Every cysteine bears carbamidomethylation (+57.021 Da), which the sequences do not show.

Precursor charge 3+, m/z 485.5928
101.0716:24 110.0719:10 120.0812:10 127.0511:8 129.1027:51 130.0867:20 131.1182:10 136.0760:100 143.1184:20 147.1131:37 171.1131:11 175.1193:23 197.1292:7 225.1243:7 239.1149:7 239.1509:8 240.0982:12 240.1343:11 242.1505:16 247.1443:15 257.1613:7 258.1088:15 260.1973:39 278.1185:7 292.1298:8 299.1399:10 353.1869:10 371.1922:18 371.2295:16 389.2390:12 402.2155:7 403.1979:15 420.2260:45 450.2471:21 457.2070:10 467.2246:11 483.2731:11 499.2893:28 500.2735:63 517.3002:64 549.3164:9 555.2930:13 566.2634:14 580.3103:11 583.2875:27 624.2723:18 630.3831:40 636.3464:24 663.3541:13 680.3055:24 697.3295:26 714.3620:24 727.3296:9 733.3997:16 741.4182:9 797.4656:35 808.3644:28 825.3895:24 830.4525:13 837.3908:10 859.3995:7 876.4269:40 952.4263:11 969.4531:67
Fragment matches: y1+ (147.1131), y2+ (260.1973), y3+ (389.2390), y4+ (517.3002), y5+ (630.3831), b2+ (257.1613), b3+ (420.2260), b4+ (583.2875), b5+ (697.3295), b6+ (825.3895), y1-H2O+ (129.1027), y1-NH3+ (130.0867), y3-H2O+ (371.2295), y4-H2O+ (499.2893), y4-NH3+ (500.2735), y6-NH3+ (741.4182), b2-H2O+ (239.1509), b2-NH3+ (240.1343), b3-H2O+ (402.2155), b3-NH3+ (403.1979), b4-NH3+ (566.2634), b5-NH3+ (680.3055), b6-NH3+ (808.3644), a4+ (555.2930), int QE-H2O (240.0982), int QI (242.1505), int QE (258.1088), int QY (292.1298), int IQE (371.1922), Imm-Q (101.0716), Imm-Y (136.0760)
Best match: KQYYNQIQELK - very high
PTMs: none
Calculated mass: 1453.7565 Da
Mass error: +0.0 ppm
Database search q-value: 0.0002
Measured neutral mass: 1453.757 Da

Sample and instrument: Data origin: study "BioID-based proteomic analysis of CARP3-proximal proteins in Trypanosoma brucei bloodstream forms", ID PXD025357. Origin (species): Trypanosoma brucei. Experimental condition: material: cells; time: bloodstream form. Digestion of the proteins employed trypsin. The mass spectrometer was Q Exactive. Charge deconvolution was applied to those fragments whose charge was readable.